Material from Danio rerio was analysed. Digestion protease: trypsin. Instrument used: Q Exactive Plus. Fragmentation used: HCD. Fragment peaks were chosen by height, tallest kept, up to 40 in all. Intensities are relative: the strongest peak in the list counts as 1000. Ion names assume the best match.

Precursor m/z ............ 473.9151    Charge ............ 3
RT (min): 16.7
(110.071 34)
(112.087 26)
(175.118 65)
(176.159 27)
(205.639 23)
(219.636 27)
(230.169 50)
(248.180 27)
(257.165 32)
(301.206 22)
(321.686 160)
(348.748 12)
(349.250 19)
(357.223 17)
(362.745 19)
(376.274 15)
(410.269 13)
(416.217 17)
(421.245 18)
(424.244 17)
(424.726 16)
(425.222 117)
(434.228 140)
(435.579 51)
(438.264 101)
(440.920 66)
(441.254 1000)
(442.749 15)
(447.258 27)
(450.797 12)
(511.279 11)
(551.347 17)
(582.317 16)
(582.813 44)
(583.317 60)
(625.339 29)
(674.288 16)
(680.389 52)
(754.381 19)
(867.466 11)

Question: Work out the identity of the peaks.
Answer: y1 (175.12), b1 (301.21), b2 (438.26), b2++ (219.64), b3 (551.35), b4 (680.39), y3-H3PO4 (357.22), y4-H3PO4++ (257.17), y5-H3PO4++ (321.69), y7-H3PO4++ (442.75), y8-H3PO4++ (511.28), a2 (410.27), parent-H3PO4+++ (441.25), imm H (110.07), imm R-NH3 (112.09), intact tag (230.17)

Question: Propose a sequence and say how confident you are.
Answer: (tmt)-AHLEERLS(ph)R - 99%

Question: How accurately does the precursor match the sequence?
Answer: The theoretical value, m/z 473.9151, yields a relative error of 0.0 ppm.